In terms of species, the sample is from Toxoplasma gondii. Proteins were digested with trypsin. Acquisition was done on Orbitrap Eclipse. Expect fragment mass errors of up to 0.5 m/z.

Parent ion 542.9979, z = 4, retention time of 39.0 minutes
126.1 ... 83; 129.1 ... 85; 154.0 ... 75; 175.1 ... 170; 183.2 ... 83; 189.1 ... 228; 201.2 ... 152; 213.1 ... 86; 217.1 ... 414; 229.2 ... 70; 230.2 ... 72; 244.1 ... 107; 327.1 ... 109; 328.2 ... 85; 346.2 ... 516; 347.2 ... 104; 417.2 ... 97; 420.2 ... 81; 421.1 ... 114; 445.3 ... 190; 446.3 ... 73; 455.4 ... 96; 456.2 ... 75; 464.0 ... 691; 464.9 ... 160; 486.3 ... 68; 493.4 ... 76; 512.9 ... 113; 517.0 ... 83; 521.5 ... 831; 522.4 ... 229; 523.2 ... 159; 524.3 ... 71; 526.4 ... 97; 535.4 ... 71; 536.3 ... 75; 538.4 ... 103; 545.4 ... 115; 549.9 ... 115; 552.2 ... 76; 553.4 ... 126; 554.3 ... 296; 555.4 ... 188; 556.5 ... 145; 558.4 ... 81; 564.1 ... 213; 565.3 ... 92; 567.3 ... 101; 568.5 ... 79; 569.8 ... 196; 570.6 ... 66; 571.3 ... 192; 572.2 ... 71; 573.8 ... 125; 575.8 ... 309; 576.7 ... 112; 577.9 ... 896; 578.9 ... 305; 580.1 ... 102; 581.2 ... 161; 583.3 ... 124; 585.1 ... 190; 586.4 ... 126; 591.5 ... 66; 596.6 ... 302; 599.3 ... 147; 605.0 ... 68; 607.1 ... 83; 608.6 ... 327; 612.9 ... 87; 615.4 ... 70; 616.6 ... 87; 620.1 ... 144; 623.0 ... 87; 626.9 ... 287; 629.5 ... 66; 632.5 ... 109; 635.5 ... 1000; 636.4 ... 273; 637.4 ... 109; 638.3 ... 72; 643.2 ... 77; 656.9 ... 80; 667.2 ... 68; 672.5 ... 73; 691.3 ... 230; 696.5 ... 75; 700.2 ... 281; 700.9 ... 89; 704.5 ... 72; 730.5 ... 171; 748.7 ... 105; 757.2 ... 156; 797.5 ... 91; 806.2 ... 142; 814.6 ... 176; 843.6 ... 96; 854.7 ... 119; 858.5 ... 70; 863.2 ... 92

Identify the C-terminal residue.
It is arginine (R).

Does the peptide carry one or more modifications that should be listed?
Modifications to report: none.

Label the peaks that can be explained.
ion	m/z
y1 +R	175.1
y7++	464.0
y8++ +D	521.5
y9++ +I	577.9
y10++ +D	635.5
y11++ +E	700.2
y12++ +N	757.2
y13++ +D	814.6
y14++ +P	863.2
y14+++	575.8
b2 +SE	217.1
b3 +E	346.2
b4 +V	445.3
b12-H2O++	656.9
a2	189.1
b4 M+1	446.3

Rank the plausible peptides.
SEEVPDNEDIDSLEEHRR
Probability: 99%

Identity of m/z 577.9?
Assignment for m/z 577.9: y9++, i.e. the last 9 residues (IDSLEEHRR), charge 2+.

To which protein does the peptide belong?
Uncharacterized protein (TGME49_295420, A0A125YIK6), residues 307 to 324.

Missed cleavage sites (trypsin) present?
1, after R17.

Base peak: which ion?
The peak at m/z 635.5 belongs to y10++, i.e. the last 10 residues (DIDSLEEHRR), charge 2+.